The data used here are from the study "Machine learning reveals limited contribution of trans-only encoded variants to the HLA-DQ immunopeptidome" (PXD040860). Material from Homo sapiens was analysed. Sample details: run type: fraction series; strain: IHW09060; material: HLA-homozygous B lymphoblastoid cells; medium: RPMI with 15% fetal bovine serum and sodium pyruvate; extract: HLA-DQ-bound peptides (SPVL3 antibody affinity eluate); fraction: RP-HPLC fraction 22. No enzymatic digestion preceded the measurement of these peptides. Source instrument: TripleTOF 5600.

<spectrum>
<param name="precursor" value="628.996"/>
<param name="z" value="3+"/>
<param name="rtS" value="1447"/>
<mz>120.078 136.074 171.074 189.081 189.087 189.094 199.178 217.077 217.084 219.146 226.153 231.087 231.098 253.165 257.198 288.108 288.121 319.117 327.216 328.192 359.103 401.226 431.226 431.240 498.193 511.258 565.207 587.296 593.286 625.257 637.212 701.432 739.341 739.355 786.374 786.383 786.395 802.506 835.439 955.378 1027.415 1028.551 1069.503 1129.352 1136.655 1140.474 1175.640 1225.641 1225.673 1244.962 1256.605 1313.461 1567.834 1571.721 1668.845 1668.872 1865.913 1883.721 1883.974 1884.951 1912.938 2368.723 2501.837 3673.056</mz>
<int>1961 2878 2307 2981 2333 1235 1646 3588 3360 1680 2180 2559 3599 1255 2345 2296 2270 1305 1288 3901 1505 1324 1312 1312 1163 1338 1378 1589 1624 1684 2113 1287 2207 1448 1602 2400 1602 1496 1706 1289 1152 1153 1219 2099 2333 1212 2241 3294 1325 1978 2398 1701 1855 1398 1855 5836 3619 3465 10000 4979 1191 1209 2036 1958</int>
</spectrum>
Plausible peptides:
1. TDTDNLGIRIPVGHVDY (90%)
Chemical formula: C82H129N23O28
Intensity explained: 17%
Cleavages seen: 4 of 16
Observed mass: 1883.966 Da
Matched peaks: y15 1668.872, parent 1884.951, b2 217.084, imm. Y 136.074, a2 189.087, y14 1567.834, y7 786.374, y11 1225.673